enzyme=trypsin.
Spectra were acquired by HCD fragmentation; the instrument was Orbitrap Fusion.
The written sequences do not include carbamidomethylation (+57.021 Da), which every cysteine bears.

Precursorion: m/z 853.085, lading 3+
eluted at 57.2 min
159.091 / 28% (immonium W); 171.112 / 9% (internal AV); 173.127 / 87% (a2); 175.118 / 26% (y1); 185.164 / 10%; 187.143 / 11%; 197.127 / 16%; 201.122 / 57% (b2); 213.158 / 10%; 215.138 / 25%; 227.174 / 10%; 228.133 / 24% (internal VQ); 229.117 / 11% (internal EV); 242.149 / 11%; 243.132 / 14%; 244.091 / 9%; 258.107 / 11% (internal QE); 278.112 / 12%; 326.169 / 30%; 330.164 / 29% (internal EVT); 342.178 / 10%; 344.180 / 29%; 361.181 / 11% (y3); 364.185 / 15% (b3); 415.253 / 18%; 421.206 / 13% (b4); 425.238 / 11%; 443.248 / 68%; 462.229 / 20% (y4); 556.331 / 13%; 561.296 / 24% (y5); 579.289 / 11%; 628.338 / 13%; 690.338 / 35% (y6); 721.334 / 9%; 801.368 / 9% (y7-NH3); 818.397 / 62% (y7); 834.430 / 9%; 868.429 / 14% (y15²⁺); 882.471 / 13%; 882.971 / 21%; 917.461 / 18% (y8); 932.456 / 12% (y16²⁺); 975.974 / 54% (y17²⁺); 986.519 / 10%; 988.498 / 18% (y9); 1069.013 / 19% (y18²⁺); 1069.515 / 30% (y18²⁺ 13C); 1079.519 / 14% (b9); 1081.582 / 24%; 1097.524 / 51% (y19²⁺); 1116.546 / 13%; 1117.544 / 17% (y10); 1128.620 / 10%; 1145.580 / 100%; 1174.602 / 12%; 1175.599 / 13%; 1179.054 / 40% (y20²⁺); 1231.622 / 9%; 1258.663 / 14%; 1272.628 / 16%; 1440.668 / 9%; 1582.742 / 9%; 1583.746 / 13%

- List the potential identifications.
  SLYGWSQTRPTYEAVQEVTGER, probability 99%

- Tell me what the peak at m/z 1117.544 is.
  That peak, m/z 1117.544, is y10: the last 10 residues (EAVQEVTGER), charge 1+.